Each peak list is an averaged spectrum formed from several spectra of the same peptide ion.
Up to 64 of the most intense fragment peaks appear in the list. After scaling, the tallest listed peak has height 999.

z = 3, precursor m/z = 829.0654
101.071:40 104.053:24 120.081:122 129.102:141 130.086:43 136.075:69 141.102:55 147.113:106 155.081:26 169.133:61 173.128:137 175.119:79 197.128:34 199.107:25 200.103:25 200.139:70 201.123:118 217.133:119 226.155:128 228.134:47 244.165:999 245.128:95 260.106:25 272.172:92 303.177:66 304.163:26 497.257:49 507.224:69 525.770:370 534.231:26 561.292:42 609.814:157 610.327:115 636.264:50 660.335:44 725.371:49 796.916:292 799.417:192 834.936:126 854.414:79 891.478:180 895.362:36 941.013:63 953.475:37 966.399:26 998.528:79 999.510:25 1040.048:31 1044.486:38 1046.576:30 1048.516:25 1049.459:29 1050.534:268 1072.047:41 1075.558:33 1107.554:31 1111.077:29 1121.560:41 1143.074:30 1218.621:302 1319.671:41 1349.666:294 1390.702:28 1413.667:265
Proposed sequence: LSPFFDEMQATPAPVEDIH[Carbamidomethyl]GAR
Confidence in the match: 0.99
Formula: C110H165N29O35S
Calculated monoisotopic mass: 2484.1744 Da
Intensity explained: 34%
Cleavages seen: 12 of 21
Residues whose order the peaks leave open: L1-S2, P3-Q9, D17-I18, G20-A21
Peak identities: imm Q = 101.071; imm M = 104.053; imm F = 120.081; a2 = 173.128; y1 = 175.119; b2 = 201.123; y3 = 303.177; y4 = 497.257; PFFD internal = 507.224; y9^2 = 525.770; y10^2 = 561.292; y11^2 = 609.814; PFFDE internal = 636.264; y12^2 = 660.335; y6 = 725.371; y7 = 854.414; y8 = 953.475; y9 = 1050.534; y10 = 1121.560; y11 = 1218.621; y12 = 1319.671; y13 = 1390.702

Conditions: Source species: Escherichia coli. Fragmentation method: HCD.